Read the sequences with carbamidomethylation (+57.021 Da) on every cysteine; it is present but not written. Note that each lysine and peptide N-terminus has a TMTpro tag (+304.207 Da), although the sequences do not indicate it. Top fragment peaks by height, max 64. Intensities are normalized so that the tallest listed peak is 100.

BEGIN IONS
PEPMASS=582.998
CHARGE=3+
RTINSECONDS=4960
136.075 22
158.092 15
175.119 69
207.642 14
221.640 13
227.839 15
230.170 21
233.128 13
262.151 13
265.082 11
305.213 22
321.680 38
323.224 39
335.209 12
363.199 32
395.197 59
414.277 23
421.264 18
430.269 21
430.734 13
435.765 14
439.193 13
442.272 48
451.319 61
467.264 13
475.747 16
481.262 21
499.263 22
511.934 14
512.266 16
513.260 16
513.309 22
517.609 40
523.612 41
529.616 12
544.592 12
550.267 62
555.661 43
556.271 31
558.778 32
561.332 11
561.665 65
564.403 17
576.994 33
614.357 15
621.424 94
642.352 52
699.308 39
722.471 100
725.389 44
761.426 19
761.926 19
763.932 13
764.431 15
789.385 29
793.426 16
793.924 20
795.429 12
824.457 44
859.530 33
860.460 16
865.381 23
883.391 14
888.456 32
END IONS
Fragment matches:
ion	m/z
b1++	221.640
whole tag	305.213
b3++	321.680
b4++	395.197
a1+	414.277
y5-H2O++	421.264
y5++	430.269
b1+	442.272
y1+	451.319
b6++	513.260
b2+	513.309
prec-CH4SO+++	561.665
y2+	564.403
prec-H2O+++	576.994
a3+	614.357
y3+	621.424
b3+	642.352
y4+	722.471
b4-CH4SO+	725.389
b4+	789.385
b5-CH4SO+	824.457
y5+	859.530
a5+	860.460
b5+	888.456
Candidates:
- HAEM(+15.99)VHTGLK - 0.99
PTMs: oxidation on M4 | Elemental formula: C64[13C]14H129N17[15N]4O21S | Explained intensity: 51% | Bonds covered: 9 of 9 | Organism: Homo sapiens | Order not shown by the fragments: none

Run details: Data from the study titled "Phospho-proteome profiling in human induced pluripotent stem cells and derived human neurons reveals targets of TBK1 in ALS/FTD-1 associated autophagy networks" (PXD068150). Taxonomy: Homo sapiens. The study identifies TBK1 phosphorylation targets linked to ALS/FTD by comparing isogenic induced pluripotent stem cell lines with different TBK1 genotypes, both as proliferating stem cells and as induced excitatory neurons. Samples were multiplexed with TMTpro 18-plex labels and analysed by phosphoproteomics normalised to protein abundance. Recorded for this sample: method: TMTpro 18-plex, Orbitrap HCD MS2. The protein sample was treated with trypsin for digestion. Fragmentation was done with HCD.